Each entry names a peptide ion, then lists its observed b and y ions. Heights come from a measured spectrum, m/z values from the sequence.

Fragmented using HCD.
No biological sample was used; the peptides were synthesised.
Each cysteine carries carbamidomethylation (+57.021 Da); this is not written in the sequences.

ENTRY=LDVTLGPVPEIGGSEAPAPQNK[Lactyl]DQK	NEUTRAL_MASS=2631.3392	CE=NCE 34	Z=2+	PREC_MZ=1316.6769
"Peak m/z","Abundance [%]","Ion"
"147.113","5","y1"
"229.118","13","b2"
"275.171","9","y2"
"328.187","9","b3"
"390.198","7","y3"
"429.234","18","b4"
"542.318","8","b5"
"590.314","17","y4"
"599.340","11","b6"
"696.393","5","b7"
"704.357","20","y5"
"919.450","14","y17 2+"
"929.469","100","y7"
"1000.506","6","y8"
"1097.559","75","y9"
"1168.596","22","y10"
"1384.670","5","y12"
"1441.692","10","y13"
"1498.713","17","y14"
"1837.893","20","y17"
//

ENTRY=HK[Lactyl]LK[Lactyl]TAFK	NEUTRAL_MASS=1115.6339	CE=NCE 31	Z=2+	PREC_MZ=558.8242
"Peak m/z","Abundance [%]","Ion"
"147.113","100","y1"
"294.181","42","y2"
"326.195","8","b4 2+"
"338.182","56","b2"
"365.218","13","y3"
"376.719","12","b5 2+"
"412.237","13","b6 2+"
"451.266","14","b3"
"466.266","21","y4"
"485.771","1","b7 2+"
"490.295","8","y7 2+"
"651.382","13","b4"
"666.382","19","y5"
"752.430","8","b5"
"779.466","71","y6"
"823.467","32","b6"
"970.536","15","b7"
"979.582","39","y7"
//

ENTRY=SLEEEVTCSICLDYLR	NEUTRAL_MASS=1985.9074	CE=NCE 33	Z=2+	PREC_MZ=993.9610
"Peak m/z","Abundance [%]","Ion"
"175.119","23","y1"
"201.123","37","b2"
"288.203","10","y2"
"330.166","20","b3"
"451.266","40","y3"
"459.209","15","b4"
"566.293","17","y4"
"588.251","15","b5"
"679.377","13","y5"
"687.320","4","b6"
"788.367","3","b7"
"839.408","36","y6"
"952.492","17","y7"
"1039.524","38","y8"
"1199.555","44","y9"
"1300.602","100","y10"
"1399.671","33","y11"
"1528.713","18","y12"
"1657.756","7","y13"
"1786.799","3","y14"
//

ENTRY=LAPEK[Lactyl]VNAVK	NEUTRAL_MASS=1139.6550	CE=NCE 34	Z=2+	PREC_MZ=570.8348
"Peak m/z","Abundance [%]","Ion"
"147.113","20","y1"
"185.128","10","b2"
"246.181","5","y2"
"317.218","3","y3"
"431.261","10","y4"
"478.774","100","y8 2+"
"514.293","5","y9 2+"
"530.330","9","y5"
"730.446","21","y6"
"859.488","24","y7"
"956.541","33","y8"
//

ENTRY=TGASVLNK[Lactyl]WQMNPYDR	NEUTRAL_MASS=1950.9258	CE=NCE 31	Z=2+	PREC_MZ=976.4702
"Peak m/z","Abundance [%]","Ion"
"159.076","24","b2"
"175.119","62","y1"
"230.114","20","b3"
"290.146","14","y2"
"317.146","20","b4"
"416.214","20","b5"
"453.209","6","y3"
"529.298","14","b6"
"550.262","100","y4"
"579.301","2","b10 2+"
"664.305","35","y5"
"712.325","1","y10 2+"
"750.369","2","b13 2+"
"795.345","47","y6"
"843.457","25","b8"
"861.917","1","y13 2+"
"923.404","64","y7"
"1029.536","10","b9"
"1109.483","91","y8"
"1157.595","4","b10"
"1288.635","1","b11"
"1309.599","26","y9"
"1402.678","1","b12"
"1423.642","51","y10"
"1536.726","35","y11"
"1635.795","5","y12"
"1722.827","1","y13"
"1850.885","1","y15"
//

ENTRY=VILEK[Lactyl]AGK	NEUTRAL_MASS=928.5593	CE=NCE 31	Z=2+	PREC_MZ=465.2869
"Peak m/z","Abundance [%]","Ion"
"147.113","8","y1"
"204.134","5","y2"
"213.160","36","b2"
"238.147","1","y4 2+"
"275.171","12","y3"
"326.244","1","b3"
"359.211","13","y6 2+"
"415.753","1","y7 2+"
"455.286","1","b4"
"475.287","36","y4"
"604.330","24","y5"
"717.414","100","y6"
"726.440","1","b6"
"830.498","13","y7"
//

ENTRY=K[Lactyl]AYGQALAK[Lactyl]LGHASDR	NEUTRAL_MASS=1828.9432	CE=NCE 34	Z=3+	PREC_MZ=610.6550
"Peak m/z","Abundance [%]","Ion"
"175.119","28","y1"
"272.160","63","b2"
"290.146","4","y2"
"293.141","7","y5 2+"
"321.651","7","y6 2+"
"377.178","21","y3"
"378.193","5","y7 2+"
"435.224","45","b3"
"438.235","3","b8 2+"
"448.215","30","y4"
"478.251","10","y8 2+"
"513.770","16","y9 2+"
"570.312","17","y10 2+"
"585.274","22","y5"
"605.831","23","y11 2+"
"620.304","5","b5"
"642.295","99","y6"
"669.860","5","y12 2+"
"691.341","9","b6"
"698.371","25","y13 2+"
"755.379","82","y7"
"779.902","26","y14 2+"
"804.425","7","b7"
"815.421","6","y15 2+"
"875.462","7","b8"
"955.496","53","y8"
"1026.533","100","y9"
"1139.617","42","y10"
"1210.654","31","y11"
"1395.734","3","y13"
//

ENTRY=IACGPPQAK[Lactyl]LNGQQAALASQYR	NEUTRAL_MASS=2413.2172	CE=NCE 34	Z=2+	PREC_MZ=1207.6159
"Peak m/z","Abundance [%]","Ion"
"175.119","24","y1"
"185.128","6","b2"
"338.182","15","y2"
"466.241","12","y3"
"553.273","55","y4"
"624.310","63","y5"
"737.394","39","y6"
"808.431","42","y7"
"879.468","40","y8"
"958.503","9","y17 2+"
"1007.029","48","y18 2+"
"1007.527","100","y9"
"1035.540","5","y19 2+"
"1135.585","15","y10"
"1192.607","71","y11"
"1306.650","98","y12"
"1419.734","88","y13"
"1619.850","61","y14"
"1677.838","33","b16"
"1690.887","52","y15"
"1818.946","7","y16"
"1915.998","33","y17"
//

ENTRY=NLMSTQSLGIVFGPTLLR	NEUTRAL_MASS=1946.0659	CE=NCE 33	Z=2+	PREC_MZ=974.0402
"Peak m/z","Abundance [%]","Ion"
"175.119","19","y1"
"228.134","50","b2"
"288.203","7","y2"
"359.175","30","b3"
"401.287","3","y3"
"446.207","5","b4"
"547.254","2","b5"
"599.388","13","y5"
"656.409","40","y6"
"675.313","3","b6"
"762.345","2","b7"
"803.477","52","y7"
"902.546","63","y8"
"932.451","2","b9"
"1015.630","21","y9"
"1045.535","1","b10"
"1072.651","100","y10"
"1185.735","36","y11"
"1272.767","60","y12"
"1400.826","24","y13"
"1501.874","20","y14"
"1588.906","36","y15"
"1719.946","10","y16"
//

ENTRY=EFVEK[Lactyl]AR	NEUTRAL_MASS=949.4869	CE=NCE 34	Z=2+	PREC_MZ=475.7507
"Peak m/z","Abundance [%]","Ion"
"175.119","33","y1"
"246.156","18","y2"
"277.118","11","b2"
"288.161","8","y4 2+"
"337.695","2","y5 2+"
"376.187","1","b3"
"411.229","1","y6 2+"
"446.272","44","y3"
"575.315","100","y4"
"674.383","70","y5"
"821.452","4","y6"
//

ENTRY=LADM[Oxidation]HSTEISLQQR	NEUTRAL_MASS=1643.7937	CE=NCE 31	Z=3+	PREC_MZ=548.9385
"Peak m/z","Abundance [%]","Ion"
"175.119","100","y1"
"185.128","77","b2"
"216.122","3","y3 2+"
"292.628","1","b5 2+"
"300.155","2","b3"
"303.178","7","y2"
"316.180","8","y5 2+"
"372.722","3","y6 2+"
"431.236","21","y3"
"447.191","1","b4"
"544.320","22","y4"
"551.248","1","b10 2+"
"584.250","5","b5"
"599.812","5","y10 2+"
"631.352","49","y5"
"673.330","3","y11 2+"
"730.844","14","y12 2+"
"735.848","4","b13 2+"
"744.436","15","y6"
"766.362","15","y13 2+"
"772.329","1","b7"
"873.479","6","y7"
"901.372","19","b8"
"974.527","4","y8"
"1014.456","2","b9"
"1061.559","9","y9"
//